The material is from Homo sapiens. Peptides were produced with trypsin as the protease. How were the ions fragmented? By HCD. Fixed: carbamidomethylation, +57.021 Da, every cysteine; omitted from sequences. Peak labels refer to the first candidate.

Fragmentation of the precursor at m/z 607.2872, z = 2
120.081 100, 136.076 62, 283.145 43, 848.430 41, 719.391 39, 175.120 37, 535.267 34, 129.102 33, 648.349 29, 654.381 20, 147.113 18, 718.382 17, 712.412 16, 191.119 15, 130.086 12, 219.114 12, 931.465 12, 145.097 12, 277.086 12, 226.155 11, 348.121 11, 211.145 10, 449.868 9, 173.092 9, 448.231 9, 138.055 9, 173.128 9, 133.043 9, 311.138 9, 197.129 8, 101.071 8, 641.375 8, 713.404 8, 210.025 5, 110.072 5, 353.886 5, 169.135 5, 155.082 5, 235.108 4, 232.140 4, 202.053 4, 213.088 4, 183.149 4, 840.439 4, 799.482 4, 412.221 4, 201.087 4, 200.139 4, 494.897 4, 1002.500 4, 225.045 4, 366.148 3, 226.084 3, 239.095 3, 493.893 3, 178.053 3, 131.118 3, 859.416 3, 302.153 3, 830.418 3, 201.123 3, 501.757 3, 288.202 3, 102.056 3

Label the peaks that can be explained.
175.12: y1
288.20: y2
448.23: y3
535.27: y4
648.35: y5
719.39: y6
848.43: y7
219.11: b2
366.15: b3
830.42: y7-H2O
931.47: y8-CH4SO
1002.50: y9-CH4SO
191.12: a2
173.09: EA-CO internal
173.13: LS-CO internal
201.09: EA internal
201.12: LS internal
277.09: M(ox)E internal
348.12: AM(ox)E internal
102.06: immonium E
120.08: immonium F
133.04: immonium C(cam)

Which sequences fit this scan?
1) FAM(ox)EALSCIR - 99%

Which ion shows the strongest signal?
The signal at m/z 120.081 is annotated immonium F: the immonium ion of phenylalanine.

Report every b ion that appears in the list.
b2 and b3.

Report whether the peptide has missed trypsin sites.
No missed sites.